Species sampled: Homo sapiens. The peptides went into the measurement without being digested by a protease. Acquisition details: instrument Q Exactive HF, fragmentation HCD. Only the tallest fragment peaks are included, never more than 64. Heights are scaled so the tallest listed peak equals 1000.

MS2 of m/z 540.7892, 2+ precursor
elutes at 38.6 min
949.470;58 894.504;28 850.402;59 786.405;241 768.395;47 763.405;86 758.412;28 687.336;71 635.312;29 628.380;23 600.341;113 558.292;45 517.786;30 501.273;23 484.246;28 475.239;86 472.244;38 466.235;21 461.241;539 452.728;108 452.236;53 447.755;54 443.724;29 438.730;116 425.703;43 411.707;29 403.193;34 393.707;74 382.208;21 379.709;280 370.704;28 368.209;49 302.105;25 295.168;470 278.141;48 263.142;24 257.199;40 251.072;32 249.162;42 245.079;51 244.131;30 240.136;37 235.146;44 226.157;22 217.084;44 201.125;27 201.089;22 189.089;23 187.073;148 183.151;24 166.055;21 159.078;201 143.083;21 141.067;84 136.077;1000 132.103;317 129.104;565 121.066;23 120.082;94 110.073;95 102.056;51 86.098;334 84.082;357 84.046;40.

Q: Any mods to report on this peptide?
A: Negative.

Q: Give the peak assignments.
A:
ion	m/z
y1 +L	132.10
y2 +Y	295.17
y7	894.50
y7(2+)	447.76
b2 +GE	187.07
b5 +KKD	558.29
b6 +E	687.34
b7 +V	786.41
b7(2+)	393.71
b8 +Y	949.47
b8(2+)	475.24
b7-18	768.40
b8-18(2+)	466.24
a2	159.08
a7	758.41
int DE-28	217.08
int VY-28	235.15
int KD	244.13
int DE	245.08
int KK	257.20
int VY	263.14
int KDEV	472.24
int EKKD	501.27
immonium E-18	84.05
immonium K-17	84.08
immonium L/I	86.10
immonium E	102.06
immonium Y	136.08

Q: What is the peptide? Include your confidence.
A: GEKKDEVYL
Reliability: high, 99%

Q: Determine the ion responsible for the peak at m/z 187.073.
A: The ion at m/z 187.073 is b2, corresponding to the first 2 residues (GE), charge 1+.